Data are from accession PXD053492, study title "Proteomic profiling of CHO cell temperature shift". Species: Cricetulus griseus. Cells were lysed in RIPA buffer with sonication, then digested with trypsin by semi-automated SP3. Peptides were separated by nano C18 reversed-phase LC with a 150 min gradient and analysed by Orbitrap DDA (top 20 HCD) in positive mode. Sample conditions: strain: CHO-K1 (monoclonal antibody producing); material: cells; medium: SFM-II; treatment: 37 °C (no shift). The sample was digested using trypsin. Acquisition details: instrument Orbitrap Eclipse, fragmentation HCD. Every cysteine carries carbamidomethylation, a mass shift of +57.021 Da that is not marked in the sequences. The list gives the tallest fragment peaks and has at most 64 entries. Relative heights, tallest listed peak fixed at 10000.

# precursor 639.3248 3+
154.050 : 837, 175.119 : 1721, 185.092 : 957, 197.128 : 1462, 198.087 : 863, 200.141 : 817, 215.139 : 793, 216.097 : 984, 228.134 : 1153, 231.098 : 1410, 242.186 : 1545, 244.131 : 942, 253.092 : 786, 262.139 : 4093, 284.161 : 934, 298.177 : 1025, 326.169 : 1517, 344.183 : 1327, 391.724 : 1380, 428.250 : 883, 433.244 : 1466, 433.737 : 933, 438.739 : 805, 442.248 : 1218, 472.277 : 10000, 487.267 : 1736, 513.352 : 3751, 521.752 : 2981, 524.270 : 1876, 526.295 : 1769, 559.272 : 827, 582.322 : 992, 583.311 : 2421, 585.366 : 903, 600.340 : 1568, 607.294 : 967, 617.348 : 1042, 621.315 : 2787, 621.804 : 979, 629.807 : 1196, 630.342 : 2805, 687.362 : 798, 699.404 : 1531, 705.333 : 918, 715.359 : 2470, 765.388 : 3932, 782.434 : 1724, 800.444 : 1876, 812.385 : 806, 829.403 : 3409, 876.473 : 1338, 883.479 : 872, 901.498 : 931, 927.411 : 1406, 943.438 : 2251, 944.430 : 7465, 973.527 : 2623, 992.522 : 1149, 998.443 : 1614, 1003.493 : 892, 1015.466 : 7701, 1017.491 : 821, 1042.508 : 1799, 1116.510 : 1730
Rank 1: IKTELNTTADNDQPLDK, probability 99%
Mods: none
Calculated mass: 1914.9535 Da
Error: -0.5 ppm
Bond coverage: 11 of 16
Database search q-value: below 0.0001
Observed mass: 1914.953 Da
Order not fixed by the main ion series: I1-K2, T3-E4, Q13-L15, D16-K17
Explained peaks: int NT-18 at 198.087, int LN-28 at 200.141, int NT at 216.097, int LN at 228.134, int TE at 231.098, b2 at 242.186, y2-18 at 244.131, y2 at 262.139, int PLD at 326.169, int TEL at 344.183, b7-18(2+) at 391.724, b8-18(2+) at 442.248, b4 at 472.277, y5-18 at 582.322, y5-17 at 583.311, b5 at 585.366, y5 at 600.340, b6 at 699.404, y6 at 715.359, b7-18 at 782.434, b7 at 800.444, y7-17 at 812.385, y7 at 829.403, b8-18 at 883.479, b8 at 901.498, y8-17 at 927.411, y8 at 944.430, y9-17 at 998.443, y9 at 1015.466, y10 at 1116.510